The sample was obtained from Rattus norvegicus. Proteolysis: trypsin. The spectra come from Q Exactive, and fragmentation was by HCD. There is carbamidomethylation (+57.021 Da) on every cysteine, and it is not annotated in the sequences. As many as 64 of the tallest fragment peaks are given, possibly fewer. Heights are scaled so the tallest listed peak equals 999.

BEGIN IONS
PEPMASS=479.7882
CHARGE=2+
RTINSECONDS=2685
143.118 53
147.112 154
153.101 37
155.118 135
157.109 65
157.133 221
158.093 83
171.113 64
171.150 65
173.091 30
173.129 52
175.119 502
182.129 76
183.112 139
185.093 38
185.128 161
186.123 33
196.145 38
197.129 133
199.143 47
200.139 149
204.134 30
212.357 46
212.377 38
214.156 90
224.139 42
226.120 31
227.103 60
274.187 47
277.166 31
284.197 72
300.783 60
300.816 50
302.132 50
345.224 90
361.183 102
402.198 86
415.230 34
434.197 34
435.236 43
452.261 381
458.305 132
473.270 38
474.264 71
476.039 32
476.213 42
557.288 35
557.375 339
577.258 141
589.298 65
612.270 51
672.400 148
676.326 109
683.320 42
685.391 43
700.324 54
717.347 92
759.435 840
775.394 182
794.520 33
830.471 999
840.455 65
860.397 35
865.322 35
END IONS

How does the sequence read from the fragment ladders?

The precursor appears at m/z 479.7882 with charge 2+; its neutral mass is 957.562 Da.

y series (read from the C-terminus; start 19.018, water plus a proton):
y1 175.119: +156.101 = R
y2 274.187: +99.068 = V
y3 345.224: +71.037 = A
y4 458.305: +113.081 = L/I
y5 557.375: +99.070 = V
y6 672.400: +115.025 = D
y7 759.435: +87.035 = S
y8 830.471: +71.036 = A
Whole peptide (MH+) minus the last y ion: 128.10 = K

b ions: N-terminus first, starting mass one proton (1.007):
b2 200.139: +199.132 = a gap (could be A + K, in either order)
b4 402.198: +202.059 = a gap (could be A + M, or D + S, in either order)
b 685.391: +283.193 = a gap, left open
Last b ion to MH+ minus water: 255.17 = a gap (could be R + V, in either order)

The matching peptide is KASDVLAVR; 957.561 Da is its calculated mass. Telling L from I takes more than these masses.

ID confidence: 0.99
Annotated peaks: 830.471 [y8+], 759.435 [y7+], 175.119 [y1+], 557.375 [y5+], 157.133 [LA-CO internal], 185.128 [LA internal], 200.139 [b2+], 672.400 [y6+], 183.112 [b2-NH3+], 458.305 [y4+], 345.224 [y3+], 402.198 [b4+], 158.093 [y1-NH3+], 182.129 [b2-H2O+], 284.197 [VLA internal], 157.109 [y1-H2O+], 171.113 [AV internal], 143.118 [AV-CO internal], 302.132 [SDV internal], 274.187 [y2+], 685.391 [b7+]